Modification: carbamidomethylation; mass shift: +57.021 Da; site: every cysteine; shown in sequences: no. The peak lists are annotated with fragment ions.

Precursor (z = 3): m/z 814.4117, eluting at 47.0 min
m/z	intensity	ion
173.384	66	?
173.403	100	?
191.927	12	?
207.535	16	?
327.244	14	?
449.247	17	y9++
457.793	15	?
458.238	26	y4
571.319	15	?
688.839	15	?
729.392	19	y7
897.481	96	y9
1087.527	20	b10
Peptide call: EPSLDDVFLALTDQPATVAPGER [weak, 60%]

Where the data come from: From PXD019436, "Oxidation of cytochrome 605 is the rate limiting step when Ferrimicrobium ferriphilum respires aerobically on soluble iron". The sample comes from Ferrimicrobium acidiphilum DSM 19497. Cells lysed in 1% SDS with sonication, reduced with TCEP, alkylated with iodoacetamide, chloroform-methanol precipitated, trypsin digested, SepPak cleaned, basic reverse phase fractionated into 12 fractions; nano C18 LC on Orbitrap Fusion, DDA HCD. Conditions of this sample: run type: fraction series; strain: DSM 19497; material: cells; fraction: basic reverse phase fraction 11. The enzyme used for digestion was trypsin. Spectra from Orbitrap Fusion, fragmentation method HCD.